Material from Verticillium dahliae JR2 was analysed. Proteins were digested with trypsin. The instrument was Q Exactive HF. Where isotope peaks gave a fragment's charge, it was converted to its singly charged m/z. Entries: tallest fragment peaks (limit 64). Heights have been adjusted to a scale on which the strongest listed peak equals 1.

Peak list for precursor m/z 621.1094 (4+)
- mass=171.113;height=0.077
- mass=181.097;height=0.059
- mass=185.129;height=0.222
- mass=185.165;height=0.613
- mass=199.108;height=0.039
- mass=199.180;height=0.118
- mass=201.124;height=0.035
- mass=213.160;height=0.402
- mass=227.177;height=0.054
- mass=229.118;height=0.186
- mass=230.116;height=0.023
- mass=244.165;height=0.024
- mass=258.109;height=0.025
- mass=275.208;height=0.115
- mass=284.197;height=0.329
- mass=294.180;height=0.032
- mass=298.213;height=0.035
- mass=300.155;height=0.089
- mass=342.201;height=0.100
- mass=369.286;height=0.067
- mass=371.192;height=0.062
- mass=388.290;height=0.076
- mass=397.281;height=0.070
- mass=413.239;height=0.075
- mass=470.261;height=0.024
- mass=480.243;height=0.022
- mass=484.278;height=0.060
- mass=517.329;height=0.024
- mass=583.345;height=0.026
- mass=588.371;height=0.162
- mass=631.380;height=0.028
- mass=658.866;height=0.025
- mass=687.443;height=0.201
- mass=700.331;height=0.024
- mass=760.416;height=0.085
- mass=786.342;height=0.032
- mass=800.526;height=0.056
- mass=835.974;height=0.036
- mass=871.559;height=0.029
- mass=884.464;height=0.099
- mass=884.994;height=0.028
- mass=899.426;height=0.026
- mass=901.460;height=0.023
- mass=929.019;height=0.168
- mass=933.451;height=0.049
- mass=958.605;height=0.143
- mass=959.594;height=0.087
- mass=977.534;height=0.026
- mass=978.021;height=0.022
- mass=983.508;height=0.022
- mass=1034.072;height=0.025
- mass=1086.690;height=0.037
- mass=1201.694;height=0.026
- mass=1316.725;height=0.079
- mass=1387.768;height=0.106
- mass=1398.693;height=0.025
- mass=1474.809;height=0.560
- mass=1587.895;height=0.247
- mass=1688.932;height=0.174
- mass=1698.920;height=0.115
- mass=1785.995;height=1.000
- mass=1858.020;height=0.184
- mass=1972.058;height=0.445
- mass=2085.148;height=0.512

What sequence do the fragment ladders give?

From precursor m/z 621.1094 and charge 4+, the neutral mass comes to 2480.408 Da.

Beginning at water plus a proton (19.018), read the y ions from the C-terminus:
y2 275.208: +256.190 = a gap consistent with K + K
y3 388.290: +113.082 = L/I
y4 517.329: +129.039 = E
y5 588.371: +71.042 = A
y6 687.443: +99.072 = V
y7 800.526: +113.083 = L/I
y8 871.559: +71.033 = A
y9 958.605: +87.046 = S
y10 1086.690: +128.085 = K
y12 1316.725: +230.035 = a gap consistent with D + D
y13 1387.768: +71.043 = A
y14 1474.809: +87.041 = S
y15 1587.895: +113.086 = L/I
y16 1688.932: +101.037 = T
y17 1785.995: +97.063 = P
y(n) 1972.058: +186.063 = perhaps W, or A + D, or E + G (order unknown)
y(n) 2085.148: +113.090 = L/I
Mass difference, last y ion to MH+: 396.27 = a gap of unknown composition

The b series goes from the N-terminus, and its starting value is a proton (1.007):
b2 213.160: +212.153 = perhaps L/I + V (order unknown)
b3 284.197: +71.037 = A
b4 397.281: +113.084 = L/I

Sequence with mass gaps: [gap 212.153]ALL[gap 186.063]PTLSA[gap 230.035]KSALVAEL[gap 256.190]. Each L may be isoleucine.

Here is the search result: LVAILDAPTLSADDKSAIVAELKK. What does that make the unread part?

212.153 = LV (calculated 212.152)
186.063 = DA (calculated 186.064)
230.035 = DD (calculated 230.054)
256.190 = KK (calculated 256.190)
Its calculated mass is 2480.410 Da, and the precursor gives 2480.408.

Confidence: almost certain
Matched peaks: {"int(VA)": 171.113, "int(PT-18)": 181.097, "int(AI)": 185.129, "a2": 185.165, "int(PT)": 199.108, "int(IL-28)": 199.180, "int(LS)": 201.124, "b2": 213.160, "int(IL)": 227.177, "int(LD)": 229.118, "y2": 275.208, "b3": 284.197, "int(AIL)": 298.213, "int(LDA)": 300.155, "int(ILD)": 342.201, "a4": 369.286, "y3": 388.290, "b4": 397.281, "int(AILD)": 413.239, "int(PTLSA)": 470.261, "y4": 517.329, "y5": 588.371, "y12^2": 658.866, "y6": 687.443, "y7": 800.526, "y16-18^2": 835.974, "y8": 871.559, "y17-17^2": 884.994, "y18^2": 929.019, "y9": 958.605, "y19-18^2": 977.534, "y19-17^2": 978.021, "y20-18^2": 1034.072, "y10": 1086.690, "y11": 1201.694, "y12": 1316.725, "y13": 1387.768, "y14": 1474.809, "y15": 1587.895, "y16": 1688.932, "y17": 1785.995, "y19": 1972.058, "y20": 2085.148}